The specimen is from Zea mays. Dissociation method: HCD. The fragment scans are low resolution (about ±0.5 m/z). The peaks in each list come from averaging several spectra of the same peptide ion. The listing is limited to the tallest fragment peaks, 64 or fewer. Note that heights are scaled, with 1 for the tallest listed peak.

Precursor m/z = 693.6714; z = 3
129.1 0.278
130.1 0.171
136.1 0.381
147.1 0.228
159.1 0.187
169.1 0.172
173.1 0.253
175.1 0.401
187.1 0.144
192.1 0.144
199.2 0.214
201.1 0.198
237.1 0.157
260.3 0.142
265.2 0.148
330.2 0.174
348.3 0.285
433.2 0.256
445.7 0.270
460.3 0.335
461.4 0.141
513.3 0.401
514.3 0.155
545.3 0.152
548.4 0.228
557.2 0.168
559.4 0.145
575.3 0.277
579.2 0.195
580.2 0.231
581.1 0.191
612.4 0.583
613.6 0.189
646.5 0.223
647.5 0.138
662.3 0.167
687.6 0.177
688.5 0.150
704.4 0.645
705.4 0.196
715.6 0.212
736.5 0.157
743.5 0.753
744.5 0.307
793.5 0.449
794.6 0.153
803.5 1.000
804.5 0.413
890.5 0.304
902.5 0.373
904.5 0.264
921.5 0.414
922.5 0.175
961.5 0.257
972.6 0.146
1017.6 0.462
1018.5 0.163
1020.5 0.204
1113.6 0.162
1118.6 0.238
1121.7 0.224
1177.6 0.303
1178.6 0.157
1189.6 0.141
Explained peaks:
b(2)++ 136.1
Imm-W 159.1
y(1) 175.1
b(7)++ 445.7
y(3) 460.3
y(3) isotope 461.4
b(4) 513.3
b(4) isotope 514.3
y(4) 575.3
b(5) 612.4
b(5) isotope 613.6
y(5) 704.4
y(5) isotope 705.4
b(6) 743.5
b(6) isotope 744.5
y(6) 803.5
y(6) isotope 804.5
b(7) 890.5
y(7) 902.5
b(8) 961.5
y(8) 1017.6
y(8) isotope 1018.5
y(9) 1118.6
b(10) 1177.6
b(10) isotope 1178.6
y(10) 1189.6
Best match: RLQDVMM[+15.9949]ATDVVEDWVR
How sure: 0.95
Next best: none
PTMs: oxidation on M7 | Theoretical neutral mass: 2077.9925 Da | Share of listed intensity explained: 54% | Bond coverage: 13 of 16